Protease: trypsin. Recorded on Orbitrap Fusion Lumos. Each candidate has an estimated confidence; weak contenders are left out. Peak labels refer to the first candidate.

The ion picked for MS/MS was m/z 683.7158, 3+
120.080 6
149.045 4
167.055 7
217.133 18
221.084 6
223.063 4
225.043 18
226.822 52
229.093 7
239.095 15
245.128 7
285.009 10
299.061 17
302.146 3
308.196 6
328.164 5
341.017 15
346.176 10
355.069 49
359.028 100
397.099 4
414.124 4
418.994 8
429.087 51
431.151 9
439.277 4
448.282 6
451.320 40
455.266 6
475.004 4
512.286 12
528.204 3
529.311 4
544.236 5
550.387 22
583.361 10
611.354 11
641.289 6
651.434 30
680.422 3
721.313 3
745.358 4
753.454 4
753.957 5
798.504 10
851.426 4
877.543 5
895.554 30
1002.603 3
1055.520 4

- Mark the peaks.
  - imm F, 120.080
- b2, 229.093
- LPP internal, 308.196
- PFT-H2O internal, 328.164
- PFT internal, 346.176
- b4-NH3, 414.124
- b4, 431.151
- y5-H2O^2+, 439.277
- y5^2+, 448.282
- y1, 451.320
- PPLF internal, 455.266
- PPLFG internal, 512.286
- b5, 544.236
- y2, 550.387
- PPLFGV internal, 611.354
- b6, 641.289
- y3, 651.434
- b7-NH3, 721.313
- y11^2+, 753.454
- y11^2+ isotope, 753.957
- y4, 798.504
- b8, 851.426
- y5-H2O, 877.543
- y5, 895.554
- b10, 1055.520

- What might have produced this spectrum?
  1) NNSDLPPLFGVPFTVK(+304.21)	0.99

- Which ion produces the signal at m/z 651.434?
  m/z 651.434 = y3; the last 3 residues (TVK), charge 1+.

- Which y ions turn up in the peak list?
  y1, y2, y3, y4, y5 and y11.

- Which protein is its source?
  Putative amidase (Bd2708, Q6MJR1), residues 66 to 81.

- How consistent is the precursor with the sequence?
  Error in ppm: -0.6 (calculated m/z 683.7162).